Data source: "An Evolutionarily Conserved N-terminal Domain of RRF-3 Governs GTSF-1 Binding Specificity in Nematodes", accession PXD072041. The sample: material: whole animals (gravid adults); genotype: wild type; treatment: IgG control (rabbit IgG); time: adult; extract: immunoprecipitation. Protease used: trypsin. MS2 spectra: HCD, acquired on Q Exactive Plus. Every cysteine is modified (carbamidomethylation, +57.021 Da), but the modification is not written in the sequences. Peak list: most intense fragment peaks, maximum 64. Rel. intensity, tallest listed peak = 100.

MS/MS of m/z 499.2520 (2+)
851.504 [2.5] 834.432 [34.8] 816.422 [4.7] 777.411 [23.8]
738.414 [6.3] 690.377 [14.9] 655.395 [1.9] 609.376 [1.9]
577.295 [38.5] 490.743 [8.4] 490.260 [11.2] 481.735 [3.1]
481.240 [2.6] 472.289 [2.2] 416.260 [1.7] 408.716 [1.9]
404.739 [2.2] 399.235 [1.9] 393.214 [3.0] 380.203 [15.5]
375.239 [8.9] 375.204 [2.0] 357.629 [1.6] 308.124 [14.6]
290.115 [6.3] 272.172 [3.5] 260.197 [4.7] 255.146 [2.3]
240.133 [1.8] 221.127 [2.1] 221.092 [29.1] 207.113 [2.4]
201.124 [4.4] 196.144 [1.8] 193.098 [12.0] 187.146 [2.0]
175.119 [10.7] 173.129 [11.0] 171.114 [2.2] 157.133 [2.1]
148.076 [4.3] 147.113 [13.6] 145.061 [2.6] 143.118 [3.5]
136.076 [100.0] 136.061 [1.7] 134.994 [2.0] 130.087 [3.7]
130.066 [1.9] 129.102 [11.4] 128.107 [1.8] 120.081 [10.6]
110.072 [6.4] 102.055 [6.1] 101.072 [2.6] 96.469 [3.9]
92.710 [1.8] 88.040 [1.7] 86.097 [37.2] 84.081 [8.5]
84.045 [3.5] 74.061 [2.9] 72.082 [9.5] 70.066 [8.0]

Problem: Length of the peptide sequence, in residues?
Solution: Peptide length = 9 residues.

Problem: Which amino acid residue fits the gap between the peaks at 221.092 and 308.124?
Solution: The separation is 87.032, consistent with serine (S) at residue mass 87.032.

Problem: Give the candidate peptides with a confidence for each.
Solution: YGSLSDSLR
Probability: 0.99

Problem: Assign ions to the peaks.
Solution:
imm(Y)	136.076
y5	577.295
imm(L/I)	86.097
y8	834.432
b2	221.092
y7	777.411
y7-H2O^2	380.203
y6	690.377
b3	308.124
a2	193.098
y4	490.260
SL-CO internal	173.129
y1	175.119
y3	375.239
parent-NH3^2	490.743
b3-H2O	290.115
y8-H2O	816.422
SL internal	201.124
GS internal	145.061
y8-H2O^2	408.716
imm(D)	88.040

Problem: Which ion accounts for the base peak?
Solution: For m/z 136.076, the assignment is imm(Y): the immonium ion of tyrosine.